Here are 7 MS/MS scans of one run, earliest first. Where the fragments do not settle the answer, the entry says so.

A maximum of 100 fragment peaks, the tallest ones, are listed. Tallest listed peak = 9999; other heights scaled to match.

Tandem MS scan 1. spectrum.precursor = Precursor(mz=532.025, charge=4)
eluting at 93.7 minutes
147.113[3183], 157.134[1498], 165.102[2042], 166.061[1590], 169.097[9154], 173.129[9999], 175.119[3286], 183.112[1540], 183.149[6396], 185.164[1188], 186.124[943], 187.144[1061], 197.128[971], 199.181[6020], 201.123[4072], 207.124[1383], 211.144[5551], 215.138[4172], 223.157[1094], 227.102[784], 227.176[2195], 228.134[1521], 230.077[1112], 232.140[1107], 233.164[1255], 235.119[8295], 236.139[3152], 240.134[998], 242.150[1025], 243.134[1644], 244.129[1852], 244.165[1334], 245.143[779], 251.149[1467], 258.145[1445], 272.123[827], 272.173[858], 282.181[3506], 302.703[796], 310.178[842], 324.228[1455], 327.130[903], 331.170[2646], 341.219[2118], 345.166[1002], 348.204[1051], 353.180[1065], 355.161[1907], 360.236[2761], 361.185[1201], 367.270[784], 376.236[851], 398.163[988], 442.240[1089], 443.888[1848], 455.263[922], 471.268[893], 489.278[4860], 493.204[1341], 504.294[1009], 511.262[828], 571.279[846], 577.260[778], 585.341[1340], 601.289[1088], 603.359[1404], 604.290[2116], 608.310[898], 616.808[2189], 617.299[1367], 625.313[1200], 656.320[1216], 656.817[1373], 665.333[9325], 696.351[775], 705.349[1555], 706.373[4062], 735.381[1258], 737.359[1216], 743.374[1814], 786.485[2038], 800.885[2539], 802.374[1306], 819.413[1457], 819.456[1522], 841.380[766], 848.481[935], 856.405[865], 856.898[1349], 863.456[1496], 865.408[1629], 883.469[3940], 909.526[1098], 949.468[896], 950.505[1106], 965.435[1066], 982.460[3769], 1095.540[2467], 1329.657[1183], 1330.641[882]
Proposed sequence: APLLEN[Deamidated]GVPHIYNTDEGRK selected as M+1 - 90%
Chemical formula: C93H146N26O31; Bond coverage: 14 of 18; Source protein: Zinc transporter 2 (cdf-2, Q22541); Order not fixed by the main ion series: A1-P2, Y12-N13, T14-D15, G17-R18
Assignments: 147.113 y_1, 169.097 b_2, 236.139 y_4-H2O++, 245.143 y_4++, 272.123 internal-N[Deamidated]GV, 282.181 b_3, 324.228 internal-PLL, 348.204 internal-PHI, 353.180 y_6++, 360.236 y_3, 443.888 y_11+++, 471.268 y_4-H2O, 489.278 y_4, 616.808 y_10++, 625.313 internal-PHIYN, 656.320 y_11-H2O++, 656.817 y_11-NH3++, 665.333 y_11++, 696.351 b_7, 705.349 y_6, 743.374 y_13++, 800.885 y_14++, 802.374 y_7-NH3, 856.405 y_15-H2O++, 856.898 y_15-NH3++, 865.408 y_15++, 965.435 y_8-NH3, 982.460 y_8, 1095.540 y_9, 1329.657 y_11

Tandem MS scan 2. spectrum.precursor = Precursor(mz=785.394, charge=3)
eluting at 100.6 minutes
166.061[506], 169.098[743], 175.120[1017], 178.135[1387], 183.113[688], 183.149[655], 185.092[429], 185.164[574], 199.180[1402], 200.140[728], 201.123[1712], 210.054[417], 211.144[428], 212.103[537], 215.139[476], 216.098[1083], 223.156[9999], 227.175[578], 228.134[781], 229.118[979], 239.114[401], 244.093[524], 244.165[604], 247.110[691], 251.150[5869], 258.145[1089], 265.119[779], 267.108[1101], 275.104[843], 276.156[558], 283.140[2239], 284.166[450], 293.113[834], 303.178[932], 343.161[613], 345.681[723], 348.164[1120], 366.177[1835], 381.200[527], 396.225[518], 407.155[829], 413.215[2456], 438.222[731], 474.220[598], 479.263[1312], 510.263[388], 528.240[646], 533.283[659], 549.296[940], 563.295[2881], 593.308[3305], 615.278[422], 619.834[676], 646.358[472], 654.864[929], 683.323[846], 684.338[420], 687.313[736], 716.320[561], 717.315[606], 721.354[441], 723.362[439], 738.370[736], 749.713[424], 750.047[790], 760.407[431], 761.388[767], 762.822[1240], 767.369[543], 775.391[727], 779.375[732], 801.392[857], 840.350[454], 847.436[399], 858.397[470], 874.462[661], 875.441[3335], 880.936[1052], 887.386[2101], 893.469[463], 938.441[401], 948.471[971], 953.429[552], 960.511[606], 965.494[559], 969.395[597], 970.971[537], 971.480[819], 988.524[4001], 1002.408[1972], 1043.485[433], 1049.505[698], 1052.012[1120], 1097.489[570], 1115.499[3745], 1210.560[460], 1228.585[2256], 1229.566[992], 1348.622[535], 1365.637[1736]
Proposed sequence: HIDINPANIHILDGNTSDHEK selected as M+1 - 99%
Chemical formula: C100H157N31O35; Bond coverage: 17 of 20; Source protein: Glucosamine-6-phosphate deaminase (T03F6.3, Q9XVJ2); Order not fixed by the main ion series: H1-I2, G14-N15, E20-K21
Assignments: 169.098 internal-PA, 199.180 internal-IL-CO, 200.140 internal-IN-CO, 201.123 internal-ID-CO, 212.103 internal-NP, 216.098 internal-NT, 223.156 a_2, 227.175 internal-IL, 228.134 internal-IN, 229.118 internal-ID, 239.114 internal-HE-CO, 251.150 b_2, 258.145 y_2-H2O, 267.108 internal-HE, 276.156 y_2, 283.140 internal-NPA, 343.161 internal-DIN, 345.681 b_6++, 348.164 b_3-H2O, 366.177 b_3, 381.200 b_7++, 396.225 internal-INPA, 413.215 y_3, 438.222 b_8++, 479.263 b_4, 528.240 y_4, 533.283 internal-PANIH, 563.295 b_10++, 593.308 b_5, 615.278 y_5, 619.834 b_11++, 683.323 y_12++, 716.320 y_6, 761.388 b_7, 779.375 prec-NH3+++, 858.397 b_8-NH3, 875.441 b_8, 880.936 y_16++, 887.386 y_8, 970.971 b_18++, 971.480 b_9-NH3, 988.524 b_9, 1002.408 y_9, 1043.485 y_19-NH3++, 1052.012 y_19++, 1097.489 y_10-H2O, 1115.499 y_10, 1210.560 y_11-H2O, 1228.585 y_11, 1348.622 y_12-NH3, 1365.637 y_12

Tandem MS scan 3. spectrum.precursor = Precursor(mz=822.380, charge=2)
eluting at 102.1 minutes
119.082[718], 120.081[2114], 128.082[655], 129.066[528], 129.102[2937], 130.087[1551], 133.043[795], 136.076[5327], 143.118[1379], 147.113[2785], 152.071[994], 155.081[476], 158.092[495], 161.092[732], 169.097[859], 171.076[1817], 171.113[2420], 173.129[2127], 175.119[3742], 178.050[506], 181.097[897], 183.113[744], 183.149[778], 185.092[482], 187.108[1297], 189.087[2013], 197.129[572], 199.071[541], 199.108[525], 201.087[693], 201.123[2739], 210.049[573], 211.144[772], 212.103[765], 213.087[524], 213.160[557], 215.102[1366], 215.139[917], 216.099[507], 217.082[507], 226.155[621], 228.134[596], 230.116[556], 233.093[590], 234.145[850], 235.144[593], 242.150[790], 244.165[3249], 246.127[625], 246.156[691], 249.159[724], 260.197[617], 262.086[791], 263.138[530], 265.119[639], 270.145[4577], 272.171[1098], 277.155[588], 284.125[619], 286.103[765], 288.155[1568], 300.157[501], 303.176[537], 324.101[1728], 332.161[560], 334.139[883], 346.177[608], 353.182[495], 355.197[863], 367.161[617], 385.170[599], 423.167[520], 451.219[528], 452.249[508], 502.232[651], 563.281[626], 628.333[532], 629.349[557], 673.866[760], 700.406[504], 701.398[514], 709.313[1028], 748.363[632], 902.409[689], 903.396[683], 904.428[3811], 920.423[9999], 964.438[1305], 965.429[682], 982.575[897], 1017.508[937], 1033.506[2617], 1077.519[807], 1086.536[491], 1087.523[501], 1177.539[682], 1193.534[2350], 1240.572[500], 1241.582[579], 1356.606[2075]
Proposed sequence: TSVYC[Carbamidomethyl]LPSSNSW[Oxidation]AR - 50% or TSVYC[Carbamidomethyl]LP[Oxidation]SSNSWAR - 20%
These differ only in where the modification sits.
Assignments under the best match: 133.043 imm C(cam), 136.076 imm Y, 158.092 y_1-NH3, 161.092 a_2, 171.076 b_2-H2O, 175.119 y_1, 189.087 b_2, 246.156 y_2, 270.145 b_3-H2O, 288.155 b_3, 423.167 internal-VYC[Carbamidomethyl], 451.219 b_4, 902.409 y_8-H2O, 903.396 y_8-NH3, 920.423 y_8, 1033.506 y_9, 1193.534 y_10, 1356.606 y_11

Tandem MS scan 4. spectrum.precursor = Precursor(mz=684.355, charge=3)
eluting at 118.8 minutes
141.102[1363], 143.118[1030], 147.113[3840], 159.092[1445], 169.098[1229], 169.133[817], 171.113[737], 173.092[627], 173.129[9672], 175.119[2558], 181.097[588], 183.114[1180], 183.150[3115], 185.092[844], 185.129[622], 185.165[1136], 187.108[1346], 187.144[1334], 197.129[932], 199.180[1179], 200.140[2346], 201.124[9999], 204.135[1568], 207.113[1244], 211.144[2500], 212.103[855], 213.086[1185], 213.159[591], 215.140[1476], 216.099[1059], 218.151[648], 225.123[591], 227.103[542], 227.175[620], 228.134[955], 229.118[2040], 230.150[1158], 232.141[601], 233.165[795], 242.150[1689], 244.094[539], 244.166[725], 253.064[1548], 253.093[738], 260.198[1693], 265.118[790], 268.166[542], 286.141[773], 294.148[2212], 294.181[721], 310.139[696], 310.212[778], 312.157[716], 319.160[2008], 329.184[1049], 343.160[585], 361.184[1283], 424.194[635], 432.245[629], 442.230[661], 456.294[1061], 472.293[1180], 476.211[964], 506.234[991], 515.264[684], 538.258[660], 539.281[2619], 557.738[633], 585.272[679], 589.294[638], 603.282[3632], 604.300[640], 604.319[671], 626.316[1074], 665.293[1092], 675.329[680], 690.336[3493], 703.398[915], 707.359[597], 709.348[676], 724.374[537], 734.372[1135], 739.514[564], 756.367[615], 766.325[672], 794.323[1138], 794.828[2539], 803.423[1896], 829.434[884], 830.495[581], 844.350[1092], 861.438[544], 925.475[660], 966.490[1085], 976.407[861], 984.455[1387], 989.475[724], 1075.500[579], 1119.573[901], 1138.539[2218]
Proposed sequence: SIQPIVTNAHWLSPPDM[Oxidation]K selected as M+1 - 80%
Assignments: 147.113 y_1, 159.092 imm W, 173.129 a_2, 183.114 b_2-H2O, 201.124 b_2, 230.150 y_2-CH4SO, 294.148 y_2, 310.139 internal-PPD, 310.212 internal-PIV, 312.157 b_3-NH3, 329.184 b_3, 424.194 internal-TNAH, 442.230 y_4-CH4SO, 506.234 y_4, 539.281 y_5-CH4SO, 585.272 y_5-H2O, 603.282 y_5, 626.316 y_6-CH4SO, 724.374 y_13-CH4SO++, 756.367 y_13++, 829.434 y_15-CH4SO++, 861.438 y_15++, 925.475 y_16++, 989.475 y_8

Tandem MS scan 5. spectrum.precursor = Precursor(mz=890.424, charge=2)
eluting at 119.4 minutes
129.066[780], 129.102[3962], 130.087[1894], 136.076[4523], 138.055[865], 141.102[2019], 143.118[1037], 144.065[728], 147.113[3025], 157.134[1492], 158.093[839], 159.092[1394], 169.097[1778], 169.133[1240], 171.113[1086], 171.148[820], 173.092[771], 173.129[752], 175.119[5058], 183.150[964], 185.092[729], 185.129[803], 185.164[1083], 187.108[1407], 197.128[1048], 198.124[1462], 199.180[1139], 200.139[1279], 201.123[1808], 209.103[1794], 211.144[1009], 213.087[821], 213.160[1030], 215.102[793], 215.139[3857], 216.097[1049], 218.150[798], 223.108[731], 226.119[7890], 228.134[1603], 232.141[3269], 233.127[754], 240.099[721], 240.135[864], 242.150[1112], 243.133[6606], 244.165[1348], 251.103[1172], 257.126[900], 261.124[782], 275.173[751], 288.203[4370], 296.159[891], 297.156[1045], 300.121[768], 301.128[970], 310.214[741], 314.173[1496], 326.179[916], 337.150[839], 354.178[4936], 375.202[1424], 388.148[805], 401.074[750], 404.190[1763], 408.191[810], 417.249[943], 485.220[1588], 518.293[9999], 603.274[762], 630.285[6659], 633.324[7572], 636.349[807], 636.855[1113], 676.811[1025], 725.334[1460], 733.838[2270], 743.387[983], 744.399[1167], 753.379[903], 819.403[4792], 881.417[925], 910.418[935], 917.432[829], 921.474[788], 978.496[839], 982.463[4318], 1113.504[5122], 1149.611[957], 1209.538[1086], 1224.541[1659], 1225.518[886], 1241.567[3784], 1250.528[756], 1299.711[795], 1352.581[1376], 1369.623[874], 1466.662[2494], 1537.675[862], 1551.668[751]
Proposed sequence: LEAPQQMYWN[Deamidated]TELR - 99%
Chemical formula: C79H118N20O25S; Bond coverage: 12 of 13; Order not fixed by the main ion series: L1-E2
Assignments: 136.076 imm Y, 141.102 internal-AP-CO, 158.093 y_1-NH3, 159.092 imm W, 169.097 internal-AP, 175.119 y_1, 198.124 internal-PQ-CO, 215.139 a_2, 226.119 internal-PQ, 243.133 b_2, 257.126 internal-QQ, 288.203 y_2, 296.159 b_3-H2O, 297.156 internal-APQ, 314.173 b_3, 354.178 internal-PQQ, 417.249 y_3, 485.220 internal-PQQM, 518.293 y_4, 633.324 y_5, 676.811 y_10-NH3++, 725.334 y_11-NH3++, 733.838 y_11++, 819.403 y_6, 881.417 prec-H2O++, 982.463 y_7, 1113.504 y_8, 1224.541 y_9-NH3, 1241.567 y_9, 1352.581 y_10-NH3, 1369.623 y_10, 1466.662 y_11

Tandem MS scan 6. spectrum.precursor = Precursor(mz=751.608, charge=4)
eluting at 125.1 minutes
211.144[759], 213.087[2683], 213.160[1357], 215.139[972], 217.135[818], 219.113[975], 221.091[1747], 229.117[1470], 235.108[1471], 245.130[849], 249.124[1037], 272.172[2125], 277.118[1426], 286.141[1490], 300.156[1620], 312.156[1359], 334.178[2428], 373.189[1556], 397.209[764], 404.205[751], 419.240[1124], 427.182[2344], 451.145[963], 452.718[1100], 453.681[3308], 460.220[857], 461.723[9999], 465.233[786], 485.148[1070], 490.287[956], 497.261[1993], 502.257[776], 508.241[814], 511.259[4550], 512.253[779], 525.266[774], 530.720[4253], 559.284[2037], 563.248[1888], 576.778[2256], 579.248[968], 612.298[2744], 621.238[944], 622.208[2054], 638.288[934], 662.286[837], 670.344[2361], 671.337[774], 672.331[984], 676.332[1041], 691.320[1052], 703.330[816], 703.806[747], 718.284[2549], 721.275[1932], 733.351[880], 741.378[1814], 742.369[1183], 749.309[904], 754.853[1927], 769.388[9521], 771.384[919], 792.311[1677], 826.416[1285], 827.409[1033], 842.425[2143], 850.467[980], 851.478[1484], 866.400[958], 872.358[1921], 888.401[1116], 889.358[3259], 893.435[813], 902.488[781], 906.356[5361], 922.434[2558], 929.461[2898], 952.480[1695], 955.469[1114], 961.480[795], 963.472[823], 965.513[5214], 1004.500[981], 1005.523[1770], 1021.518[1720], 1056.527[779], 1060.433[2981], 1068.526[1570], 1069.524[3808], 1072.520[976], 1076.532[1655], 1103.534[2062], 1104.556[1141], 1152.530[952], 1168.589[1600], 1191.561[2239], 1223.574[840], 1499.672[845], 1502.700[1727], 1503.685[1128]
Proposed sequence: RVPHTSEDVMAFEPDVDFSTAGGHFPR selected as M+2 - 99%
Chemical formula: C132H193N37O42S; Bond coverage: 16 of 26; Source protein: Acetyl-coenzyme A transporter 1 (CELE_T26C5.3, Q22816); Order not fixed by the main ion series: R1-H4, T5-E7, F12-E13, D15-V16, G22-H24, P26-R27
Assignments: 272.172 y_2, 312.156 internal-PDV, 404.205 b_7++, 419.240 y_3, 427.182 internal-PDVD, 452.718 b_8-H2O++, 461.723 b_8++, 465.233 y_9++, 490.287 b_4, 502.257 b_9-H2O++, 511.259 b_9++, 576.778 b_10++, 612.298 b_11++, 670.344 y_6, 703.330 y_13++, 741.378 y_7, 842.425 y_8, 922.434 b_8, 929.461 y_9, 1021.518 b_9, 1076.532 y_10, 1152.530 b_10, 1191.561 y_11, 1223.574 b_11, 1499.672 b_13, 1502.700 y_14

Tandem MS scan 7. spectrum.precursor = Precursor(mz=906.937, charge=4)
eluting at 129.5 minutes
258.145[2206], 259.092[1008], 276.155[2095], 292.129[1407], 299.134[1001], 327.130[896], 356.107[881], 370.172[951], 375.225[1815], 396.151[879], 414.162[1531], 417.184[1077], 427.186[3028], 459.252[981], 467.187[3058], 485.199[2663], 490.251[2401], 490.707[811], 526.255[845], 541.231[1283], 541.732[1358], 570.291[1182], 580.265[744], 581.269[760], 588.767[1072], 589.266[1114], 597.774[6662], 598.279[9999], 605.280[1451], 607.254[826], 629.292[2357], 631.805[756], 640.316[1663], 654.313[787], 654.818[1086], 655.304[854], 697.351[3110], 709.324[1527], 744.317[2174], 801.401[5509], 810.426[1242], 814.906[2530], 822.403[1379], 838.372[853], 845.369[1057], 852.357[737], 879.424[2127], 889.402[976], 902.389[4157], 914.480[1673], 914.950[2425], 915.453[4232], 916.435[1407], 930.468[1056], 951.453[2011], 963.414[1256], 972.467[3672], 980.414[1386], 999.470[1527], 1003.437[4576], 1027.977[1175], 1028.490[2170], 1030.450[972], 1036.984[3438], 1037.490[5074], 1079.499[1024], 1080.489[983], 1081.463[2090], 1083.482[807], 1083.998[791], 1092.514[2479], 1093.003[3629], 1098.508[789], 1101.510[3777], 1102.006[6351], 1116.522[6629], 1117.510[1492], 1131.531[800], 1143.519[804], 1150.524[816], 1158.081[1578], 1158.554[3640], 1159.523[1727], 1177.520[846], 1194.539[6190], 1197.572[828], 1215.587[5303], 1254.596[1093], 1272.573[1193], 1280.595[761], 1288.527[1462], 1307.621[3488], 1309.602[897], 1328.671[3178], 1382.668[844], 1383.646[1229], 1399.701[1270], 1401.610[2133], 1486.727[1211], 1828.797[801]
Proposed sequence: ITQNDHLEQDLLEEDAESQERVDIPVDDVEK selected as M+3 - 99%
Chemical formula: C151H241N41O62; Bond coverage: 18 of 30; Source protein: NRAMP-like transporter smf-1 (smf-1, Q21434); Order not fixed by the main ion series: I1-H6, S18-D23, P25-V26, E30-K31
Assignments: 258.145 y_2-H2O, 276.155 y_2, 375.225 y_3, 490.251 y_4, 588.767 b_10-H2O++, 589.266 b_10-NH3++, 597.774 b_10++, 598.279 b_10++ isotope, 605.280 y_5, 654.313 b_11++, 654.818 b_11++ isotope, 709.324 b_6, 801.401 y_7, 814.906 y_14++, 822.403 b_7, 879.424 y_15++, 914.480 y_8, 914.950 y_16++, 915.453 y_16++ isotope, 951.453 b_8, 972.467 y_17++, 1027.977 y_18-H2O++, 1028.490 y_18-NH3++, 1036.984 y_18++, 1037.490 y_18++ isotope, 1079.499 b_9, 1092.514 y_19-H2O++, 1093.003 y_19-NH3++, 1101.510 y_19++, 1102.006 y_19++ isotope, 1177.520 b_10-NH3, 1194.539 b_10, 1307.621 b_11

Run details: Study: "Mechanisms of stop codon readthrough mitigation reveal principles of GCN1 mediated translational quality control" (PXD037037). Organisms in this study: Caenorhabditis elegans and Homo sapiens. Enzymatic digestion was performed using trypsin. Instrument = Q Exactive HF; fragmentation = HCD.